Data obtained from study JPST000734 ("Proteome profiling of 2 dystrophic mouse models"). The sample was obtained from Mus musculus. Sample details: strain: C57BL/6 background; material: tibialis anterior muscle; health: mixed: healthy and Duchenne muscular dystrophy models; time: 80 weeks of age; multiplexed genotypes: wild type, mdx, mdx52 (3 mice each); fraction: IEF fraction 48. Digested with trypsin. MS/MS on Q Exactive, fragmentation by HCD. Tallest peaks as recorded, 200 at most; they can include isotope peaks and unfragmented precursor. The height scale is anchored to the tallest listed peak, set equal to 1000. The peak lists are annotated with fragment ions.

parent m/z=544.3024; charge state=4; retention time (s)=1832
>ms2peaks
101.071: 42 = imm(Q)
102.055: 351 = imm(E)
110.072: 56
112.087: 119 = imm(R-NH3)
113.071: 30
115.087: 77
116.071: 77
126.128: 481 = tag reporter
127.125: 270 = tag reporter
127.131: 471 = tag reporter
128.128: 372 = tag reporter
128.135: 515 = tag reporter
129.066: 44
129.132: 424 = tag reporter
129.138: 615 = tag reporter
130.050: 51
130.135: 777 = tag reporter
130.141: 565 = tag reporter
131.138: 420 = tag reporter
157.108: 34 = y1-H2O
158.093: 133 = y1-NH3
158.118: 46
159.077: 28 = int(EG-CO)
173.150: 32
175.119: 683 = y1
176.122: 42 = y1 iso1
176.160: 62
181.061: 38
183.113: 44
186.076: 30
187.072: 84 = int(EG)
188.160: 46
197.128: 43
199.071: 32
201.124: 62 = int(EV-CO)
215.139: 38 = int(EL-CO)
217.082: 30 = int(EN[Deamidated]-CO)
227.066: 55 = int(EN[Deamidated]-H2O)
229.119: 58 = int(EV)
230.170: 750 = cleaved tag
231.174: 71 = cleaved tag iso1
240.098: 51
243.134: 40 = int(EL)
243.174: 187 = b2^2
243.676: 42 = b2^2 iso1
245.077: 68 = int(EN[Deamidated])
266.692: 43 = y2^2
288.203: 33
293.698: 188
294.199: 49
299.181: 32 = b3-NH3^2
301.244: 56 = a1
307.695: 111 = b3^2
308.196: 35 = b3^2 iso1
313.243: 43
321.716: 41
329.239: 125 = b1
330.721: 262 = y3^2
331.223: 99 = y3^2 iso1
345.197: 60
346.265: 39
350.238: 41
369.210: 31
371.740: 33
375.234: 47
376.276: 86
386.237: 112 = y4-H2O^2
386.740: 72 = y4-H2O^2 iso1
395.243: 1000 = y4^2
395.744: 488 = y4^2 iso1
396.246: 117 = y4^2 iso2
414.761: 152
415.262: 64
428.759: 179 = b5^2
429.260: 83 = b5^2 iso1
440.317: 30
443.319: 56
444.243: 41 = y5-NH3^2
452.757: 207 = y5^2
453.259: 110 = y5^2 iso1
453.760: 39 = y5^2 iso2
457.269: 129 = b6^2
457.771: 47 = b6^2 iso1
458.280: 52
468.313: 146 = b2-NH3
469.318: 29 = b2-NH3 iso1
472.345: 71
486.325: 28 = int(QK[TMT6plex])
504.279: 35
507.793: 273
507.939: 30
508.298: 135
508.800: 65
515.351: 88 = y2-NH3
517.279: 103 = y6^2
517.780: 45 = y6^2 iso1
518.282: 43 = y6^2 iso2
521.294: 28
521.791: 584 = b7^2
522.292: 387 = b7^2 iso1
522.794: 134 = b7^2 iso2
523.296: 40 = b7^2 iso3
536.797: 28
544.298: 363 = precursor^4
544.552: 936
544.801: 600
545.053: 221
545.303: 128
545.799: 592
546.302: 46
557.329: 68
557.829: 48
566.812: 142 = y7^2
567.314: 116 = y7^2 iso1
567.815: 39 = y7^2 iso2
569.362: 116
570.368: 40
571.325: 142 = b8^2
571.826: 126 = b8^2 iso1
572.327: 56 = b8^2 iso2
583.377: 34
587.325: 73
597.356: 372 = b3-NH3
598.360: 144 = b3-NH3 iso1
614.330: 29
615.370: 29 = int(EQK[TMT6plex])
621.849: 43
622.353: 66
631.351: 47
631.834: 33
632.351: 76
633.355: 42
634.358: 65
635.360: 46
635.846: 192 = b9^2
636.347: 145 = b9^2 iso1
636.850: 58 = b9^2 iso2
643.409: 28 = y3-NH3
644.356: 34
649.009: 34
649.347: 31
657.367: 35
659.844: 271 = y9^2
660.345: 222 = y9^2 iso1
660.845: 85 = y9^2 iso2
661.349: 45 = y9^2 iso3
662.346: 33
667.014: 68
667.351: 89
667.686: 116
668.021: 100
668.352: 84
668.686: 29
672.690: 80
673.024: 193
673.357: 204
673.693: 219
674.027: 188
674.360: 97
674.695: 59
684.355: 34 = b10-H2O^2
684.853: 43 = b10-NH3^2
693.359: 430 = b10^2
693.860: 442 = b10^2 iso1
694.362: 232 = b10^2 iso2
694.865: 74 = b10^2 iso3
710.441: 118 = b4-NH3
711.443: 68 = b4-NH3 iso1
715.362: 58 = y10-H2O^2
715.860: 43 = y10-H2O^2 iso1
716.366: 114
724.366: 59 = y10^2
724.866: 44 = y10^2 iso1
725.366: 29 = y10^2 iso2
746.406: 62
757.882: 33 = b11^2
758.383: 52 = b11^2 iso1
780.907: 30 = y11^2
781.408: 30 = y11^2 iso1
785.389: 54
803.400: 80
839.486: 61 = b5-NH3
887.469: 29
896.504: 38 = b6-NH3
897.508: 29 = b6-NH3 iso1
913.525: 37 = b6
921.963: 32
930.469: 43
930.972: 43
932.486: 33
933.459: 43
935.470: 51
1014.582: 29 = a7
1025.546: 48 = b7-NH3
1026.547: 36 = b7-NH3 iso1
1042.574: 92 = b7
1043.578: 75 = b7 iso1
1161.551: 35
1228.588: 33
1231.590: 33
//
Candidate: [TMT6plex]-VRELEGEVEN[Deamidated]EQK[TMT6plex]R, near certain
Modified residues: a TMT 6/10/11-plex tag on the N-terminus, deamidation on N10 and a TMT 6/10/11-plex tag on K13
Theoretical neutral mass: 2173.1745 Da
Precursor mass error: +2.8 ppm
Matched intensity: 68%